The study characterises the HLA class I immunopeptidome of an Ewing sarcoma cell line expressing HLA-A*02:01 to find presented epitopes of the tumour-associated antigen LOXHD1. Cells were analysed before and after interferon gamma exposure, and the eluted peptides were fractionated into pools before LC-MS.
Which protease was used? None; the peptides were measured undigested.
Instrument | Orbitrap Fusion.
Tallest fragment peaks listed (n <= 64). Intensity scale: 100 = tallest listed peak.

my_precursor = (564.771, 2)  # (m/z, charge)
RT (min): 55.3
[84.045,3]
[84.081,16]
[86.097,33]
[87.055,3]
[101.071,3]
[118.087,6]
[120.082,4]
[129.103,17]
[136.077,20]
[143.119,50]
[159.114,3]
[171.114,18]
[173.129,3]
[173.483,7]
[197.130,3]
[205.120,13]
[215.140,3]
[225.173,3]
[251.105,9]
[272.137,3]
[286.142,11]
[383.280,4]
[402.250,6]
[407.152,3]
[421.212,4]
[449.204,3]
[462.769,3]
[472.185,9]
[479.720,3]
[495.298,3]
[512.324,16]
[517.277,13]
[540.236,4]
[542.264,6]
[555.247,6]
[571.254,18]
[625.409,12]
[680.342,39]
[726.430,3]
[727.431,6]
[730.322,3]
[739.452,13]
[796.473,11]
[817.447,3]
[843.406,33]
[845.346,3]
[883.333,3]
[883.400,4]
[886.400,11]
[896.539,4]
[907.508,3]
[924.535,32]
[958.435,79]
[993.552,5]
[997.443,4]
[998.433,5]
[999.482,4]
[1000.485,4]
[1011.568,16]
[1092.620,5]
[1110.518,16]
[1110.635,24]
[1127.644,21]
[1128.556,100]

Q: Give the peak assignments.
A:
y(3)+	402.250
y(4)+	517.277
y(5)+	680.342
y(6)+	843.406
y(7)+	958.435
y(7)++	479.720
b(2)+	171.114
b(3)+	286.142
b(4)+	449.204
b(7)+	883.400
b(8)+	997.443
a(2)+	143.119
a(4)+	421.212
internal IDYY	555.247
imm(L/I)	86.097
imm(N)	87.055
imm(Y)	136.077

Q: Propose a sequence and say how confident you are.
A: GIDYYDRNL
Probability: 0.99
Apparently also in the isolation window: RIIEINGQSV [z=2] - y(1)+ 118.087, y(2)+ 205.120, b(3)+ 383.280, b(4)+ 512.324, b(5)+ 625.409, b(6)+ 739.452, b(7)+ 796.473, b(8)+ 924.535, b(9)+ 1011.568